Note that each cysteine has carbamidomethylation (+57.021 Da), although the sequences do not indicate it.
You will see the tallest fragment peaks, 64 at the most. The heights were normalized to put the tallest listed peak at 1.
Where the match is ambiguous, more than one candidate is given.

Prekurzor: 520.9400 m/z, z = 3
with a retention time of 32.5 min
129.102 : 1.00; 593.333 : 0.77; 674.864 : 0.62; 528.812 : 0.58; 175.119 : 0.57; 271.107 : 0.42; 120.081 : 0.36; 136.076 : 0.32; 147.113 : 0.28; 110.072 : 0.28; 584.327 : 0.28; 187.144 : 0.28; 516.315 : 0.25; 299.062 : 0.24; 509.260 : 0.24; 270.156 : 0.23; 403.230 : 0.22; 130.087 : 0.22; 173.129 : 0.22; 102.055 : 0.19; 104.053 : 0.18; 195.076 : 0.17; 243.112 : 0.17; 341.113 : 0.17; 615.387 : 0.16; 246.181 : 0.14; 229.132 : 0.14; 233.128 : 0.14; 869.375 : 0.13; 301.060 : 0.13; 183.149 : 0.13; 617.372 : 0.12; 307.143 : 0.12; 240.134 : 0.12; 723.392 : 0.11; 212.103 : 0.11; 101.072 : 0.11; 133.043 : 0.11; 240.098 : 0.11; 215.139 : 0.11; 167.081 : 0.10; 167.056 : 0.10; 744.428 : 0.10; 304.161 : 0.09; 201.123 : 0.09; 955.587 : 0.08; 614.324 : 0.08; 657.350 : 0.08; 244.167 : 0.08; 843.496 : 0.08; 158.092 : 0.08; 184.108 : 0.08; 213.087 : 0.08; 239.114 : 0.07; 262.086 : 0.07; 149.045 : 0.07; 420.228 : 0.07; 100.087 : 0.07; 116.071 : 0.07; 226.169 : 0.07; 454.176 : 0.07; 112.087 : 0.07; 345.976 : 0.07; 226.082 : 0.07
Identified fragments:
y1: 175.119
y2: 304.161
y3: 403.230
y4: 516.315
y5: 615.387
y6: 744.428
y7: 843.496
y9(2+): 528.812
y10(2+): 593.333
y11(2+): 674.864
y12(2+): 723.392
b2: 213.087
y1-NH3: 158.092
y10-H2O(2+): 584.327
b2-H2O: 195.076
imm E: 102.055
imm R-NH3: 112.087
imm Y: 136.076
Sequence: N[+0.9840]PYEGRVEVLVER - 95%
Modified residues: deamidation on N1
Molecular formula: C68H109N19O23
Theoretical neutral mass: 1559.7944 Da
Matched intensity: 39%
Bonds covered: 11 of 12
Source protein: Lysyl oxidase homolog 2 (LOXL2, Q9Y4K0)
Residues: 442-454
Organism: Homo sapiens
Measured neutral mass: 1559.798 Da
Order not shown by the fragments: G5-R6

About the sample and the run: The sample comes from Homo sapiens. Digested with trypsin. The technique used to fragment the peptides was HCD.